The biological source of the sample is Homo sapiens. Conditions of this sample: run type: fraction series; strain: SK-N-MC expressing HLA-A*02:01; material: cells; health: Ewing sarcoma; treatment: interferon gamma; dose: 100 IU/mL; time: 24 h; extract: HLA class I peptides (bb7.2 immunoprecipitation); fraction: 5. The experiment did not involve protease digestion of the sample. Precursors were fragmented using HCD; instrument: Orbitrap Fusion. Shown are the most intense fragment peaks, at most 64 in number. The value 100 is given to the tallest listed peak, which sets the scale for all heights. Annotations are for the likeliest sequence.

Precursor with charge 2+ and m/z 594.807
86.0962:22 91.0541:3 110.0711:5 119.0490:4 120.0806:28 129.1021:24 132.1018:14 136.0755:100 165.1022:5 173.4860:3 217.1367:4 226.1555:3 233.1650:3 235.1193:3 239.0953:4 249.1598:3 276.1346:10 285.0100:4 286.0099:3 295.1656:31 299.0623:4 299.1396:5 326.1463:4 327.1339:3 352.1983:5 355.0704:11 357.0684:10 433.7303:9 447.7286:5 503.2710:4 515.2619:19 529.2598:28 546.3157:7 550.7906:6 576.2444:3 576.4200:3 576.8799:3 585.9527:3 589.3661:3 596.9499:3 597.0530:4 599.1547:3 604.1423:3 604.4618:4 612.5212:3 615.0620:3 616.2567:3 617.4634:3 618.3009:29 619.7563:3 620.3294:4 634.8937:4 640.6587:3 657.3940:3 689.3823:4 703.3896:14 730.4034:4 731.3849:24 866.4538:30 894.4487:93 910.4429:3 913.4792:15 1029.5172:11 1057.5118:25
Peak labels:
mz,ion
136.0755,Imm-Y
894.4487,b7
295.1656,y2
866.4538,a7
618.3009,b5
529.2598,b8^2+
120.0806,Imm-F
1057.5118,b8
731.3849,b6
86.0962,Imm-L/I
913.4792,y7
132.1018,y1
703.3896,a6
1029.5172,a8
276.1346,b2
447.7286,b7^2+
299.1396,int. YY-28
503.2710,b4
327.1339,int. YY
Suggested sequence: FQARDIYYL - 0.99
Modified residues: none | Monoisotopic mass: 1187.5975 Da | Bonds covered: 6 of 8 | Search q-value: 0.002 | Organism: Homo sapiens